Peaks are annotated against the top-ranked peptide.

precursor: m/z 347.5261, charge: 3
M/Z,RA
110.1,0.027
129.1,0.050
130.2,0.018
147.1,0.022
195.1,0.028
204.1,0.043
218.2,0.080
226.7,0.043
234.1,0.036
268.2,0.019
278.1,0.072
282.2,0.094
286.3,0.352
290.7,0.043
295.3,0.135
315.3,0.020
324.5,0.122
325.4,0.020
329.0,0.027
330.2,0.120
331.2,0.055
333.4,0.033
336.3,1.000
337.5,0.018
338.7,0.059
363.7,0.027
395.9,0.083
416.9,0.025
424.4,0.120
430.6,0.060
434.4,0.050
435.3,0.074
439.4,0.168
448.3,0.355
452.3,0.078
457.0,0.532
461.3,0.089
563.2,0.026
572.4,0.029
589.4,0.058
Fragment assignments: 110.1 = imm H; 129.1 = y1-H2O; 147.1 = y1; 234.1 = y2; 286.3 = y5-H2O++; 290.7 = b4++; 295.3 = y5++; 315.3 = b2; 330.2 = y3-H2O; 424.4 = a3; 435.3 = b3-NH3; 452.3 = b3; 457.0 = y7++; 461.3 = y4; 589.4 = y5
Putative peptide: KWHQLNSK, 99%
Calculated monoisotopic mass: 1039.5563 Da
Precursor mass error: +0.2 ppm
Share of listed intensity explained: 41%
Stretches of unproven order: L5-N6

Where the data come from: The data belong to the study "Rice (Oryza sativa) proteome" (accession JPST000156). Biological source: Oryza sativa. Tryptic digests of cultured rice cell proteins, optionally fractionated by SCX or IEF; nanoLC-MS/MS on an LTQ Orbitrap hybrid ion trap-orbitrap. Peptides were generated by digestion with trypsin. For these measurements the instrument was LTQ Orbitrap. MS2 resolution: low (0.5 m/z tolerance).